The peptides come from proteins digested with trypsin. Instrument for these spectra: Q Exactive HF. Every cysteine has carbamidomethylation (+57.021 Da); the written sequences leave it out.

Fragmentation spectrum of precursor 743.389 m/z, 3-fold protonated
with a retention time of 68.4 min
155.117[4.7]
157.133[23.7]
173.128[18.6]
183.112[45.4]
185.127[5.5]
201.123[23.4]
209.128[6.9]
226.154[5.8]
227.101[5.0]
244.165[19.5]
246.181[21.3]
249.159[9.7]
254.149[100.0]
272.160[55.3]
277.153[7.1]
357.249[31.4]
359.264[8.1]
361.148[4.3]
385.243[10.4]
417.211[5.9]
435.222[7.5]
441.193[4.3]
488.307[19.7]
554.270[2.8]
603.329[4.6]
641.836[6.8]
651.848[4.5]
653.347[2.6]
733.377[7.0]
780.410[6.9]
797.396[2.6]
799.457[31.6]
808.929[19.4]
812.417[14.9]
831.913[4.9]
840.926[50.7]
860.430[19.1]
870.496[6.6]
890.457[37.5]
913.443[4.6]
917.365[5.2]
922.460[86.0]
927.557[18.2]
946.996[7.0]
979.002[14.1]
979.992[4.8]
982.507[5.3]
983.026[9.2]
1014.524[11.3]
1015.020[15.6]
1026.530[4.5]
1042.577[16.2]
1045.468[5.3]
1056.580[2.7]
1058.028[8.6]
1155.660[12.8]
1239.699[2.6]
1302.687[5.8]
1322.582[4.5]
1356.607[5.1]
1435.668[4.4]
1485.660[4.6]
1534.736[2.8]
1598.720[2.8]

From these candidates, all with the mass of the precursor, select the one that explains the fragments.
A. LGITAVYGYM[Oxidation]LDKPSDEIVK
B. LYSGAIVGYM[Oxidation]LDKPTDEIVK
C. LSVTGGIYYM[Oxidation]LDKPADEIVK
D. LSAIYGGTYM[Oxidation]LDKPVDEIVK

D, sequence LSAIYGGTYM[Oxidation]LDKPVDEIVK. The matched b and y ions number 7 for A, 7 for B, 7 for C and 20 for D.

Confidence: 99%
Fragment annotation: 246.181 y2, 359.264 y3, 488.307 y4, 603.329 y5, 799.457 y7, 927.557 y8, 1042.577 y9, 1155.660 y10, 1302.687 y11, 651.848 y11(2+), 733.377 y12(2+), 812.417 y14(2+), 840.926 y15(2+), 922.460 y16(2+), 979.002 y17(2+), 1014.524 y18(2+), 1058.028 y19(2+), 201.123 b2, 272.160 b3, 385.243 b4, 808.929 y15-CH4SO(2+), 831.913 y15-H2O(2+), 890.457 y16-CH4SO(2+), 913.443 y16-H2O(2+), 946.996 y17-CH4SO(2+), 183.112 b2-H2O, 254.149 b3-H2O, 173.128 a2, 244.165 a3, 357.249 a4, 157.133 internal AI-CO, 185.127 internal AI, 226.154 internal KP, 249.159 internal IY-CO, 277.153 internal IY, 435.222 internal SAIY, 653.347 internal PVDEIV, 1015.020 y18(2+) M+1